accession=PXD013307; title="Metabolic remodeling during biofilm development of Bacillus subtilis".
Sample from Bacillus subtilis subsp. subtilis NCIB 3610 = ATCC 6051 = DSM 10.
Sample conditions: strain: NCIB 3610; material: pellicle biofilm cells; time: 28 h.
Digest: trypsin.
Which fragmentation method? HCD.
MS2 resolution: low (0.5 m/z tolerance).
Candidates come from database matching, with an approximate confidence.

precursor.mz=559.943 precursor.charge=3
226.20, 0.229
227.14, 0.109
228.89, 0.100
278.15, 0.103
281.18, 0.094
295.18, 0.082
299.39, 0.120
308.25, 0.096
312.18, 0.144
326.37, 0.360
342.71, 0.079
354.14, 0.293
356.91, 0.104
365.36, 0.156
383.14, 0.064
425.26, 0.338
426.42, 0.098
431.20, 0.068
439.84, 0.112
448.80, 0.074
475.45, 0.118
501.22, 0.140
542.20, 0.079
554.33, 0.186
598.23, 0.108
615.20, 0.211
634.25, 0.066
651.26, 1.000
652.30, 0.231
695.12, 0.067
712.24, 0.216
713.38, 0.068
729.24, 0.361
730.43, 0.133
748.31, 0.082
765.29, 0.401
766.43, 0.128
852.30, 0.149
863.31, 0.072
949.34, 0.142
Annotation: b2 at 226.20, y2-17 at 295.18, b5^2 at 308.25, y2 at 312.18, y5^2 or a3 at 326.37, b3 at 354.14, y6^2 at 383.14, y3 at 425.26, y3+i at 426.42, y8^2 at 475.45, b4 at 501.22, y4 at 554.33, b5-17 at 598.23, b5 at 615.20, y5-17 at 634.25, y5 at 651.26, y5+i at 652.30, b6-17 at 712.24, b6-17+i at 713.38, b6 at 729.24, b6+i at 730.43, y6-17 at 748.31, y6 at 765.29, y6+i at 766.43, y7 at 852.30, y8 at 949.34
Hits:
#1 PQQFNNPSNPEIHR: 0.99
Modifications: none
Formula: C72H108N24O23
Calculated mass: 1676.8019 Da
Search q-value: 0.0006
Residues the ladder does not order: P1-Q2, H13-R14